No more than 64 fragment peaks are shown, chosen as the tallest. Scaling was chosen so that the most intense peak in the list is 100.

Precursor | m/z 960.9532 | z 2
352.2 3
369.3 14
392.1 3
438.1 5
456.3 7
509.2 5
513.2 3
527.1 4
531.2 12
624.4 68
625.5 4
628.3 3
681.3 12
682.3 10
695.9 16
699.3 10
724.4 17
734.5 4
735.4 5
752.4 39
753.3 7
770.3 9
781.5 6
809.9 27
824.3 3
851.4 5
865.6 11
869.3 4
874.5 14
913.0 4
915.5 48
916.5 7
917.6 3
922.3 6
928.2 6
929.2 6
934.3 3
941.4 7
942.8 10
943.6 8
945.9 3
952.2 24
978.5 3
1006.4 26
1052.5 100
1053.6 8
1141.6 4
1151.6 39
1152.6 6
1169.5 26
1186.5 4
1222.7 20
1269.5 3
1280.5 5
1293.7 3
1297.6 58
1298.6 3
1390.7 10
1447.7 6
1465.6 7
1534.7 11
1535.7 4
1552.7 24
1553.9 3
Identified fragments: y3 +PPR 369.3 | y4 +S 456.3 | y6 +PA 624.4 | y8 +YQ 915.5 | y9 +H 1052.5 | y10 +V 1151.6 | y11 +A 1222.7 | y12 +A 1293.7 | y13 +P 1390.7 | y13^2 695.9 | y15^2 +NG 781.5 | y16^2 +G 809.9 | y17^2 +E 874.5 | b5 531.2 | b6 +P 628.3 | b7 +A 699.3 | b8 +A 770.3 | b9 +V 869.3 | b10 +H 1006.4 | b11 +Y 1169.5 | b12 +Q 1297.6 | b14 +PA 1465.6 | b15 +S 1552.7 | y3-NH3 352.2 | y5-H2O 509.2 | y7-H2O 734.5 | y7-NH3 735.4 | b5-H2O 513.2 | b7-H2O 681.3 | b9-H2O 851.4 | b12-NH3 1280.5 | b15-H2O 1534.7 | a10 978.5 | a11 1141.6 | y14^2 or b14-H2O^2 724.4 | y7 or b8-H2O 752.4 | y17-H2O^2 or b17-NH3^2 865.6 | precursor-H2O^2 952.2 | y6 13C 625.5 | y8 13C 916.5 | y9 13C 1053.6 | b12 13C 1298.6 | b15 13C 1553.9
Proposed peptide: (ac)-MEGNGPAAVHYQPASPPR
Probability correct: 99%
PTMs: acetylation on the N-terminus
Calculated mass: 1919.8948 Da
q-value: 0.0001
Protein match: Protein N-terminal glutamine amidohydrolase (NTAQ1, Q96HA8)
Taxon: Homo sapiens

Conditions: Species of origin: Homo sapiens. Sample conditions: fraction: 5. The proteins underwent trypsin digestion. Which instrument and fragmentation? Orbitrap Fusion Lumos and CID. Expect fragment mass errors of up to 0.5 m/z.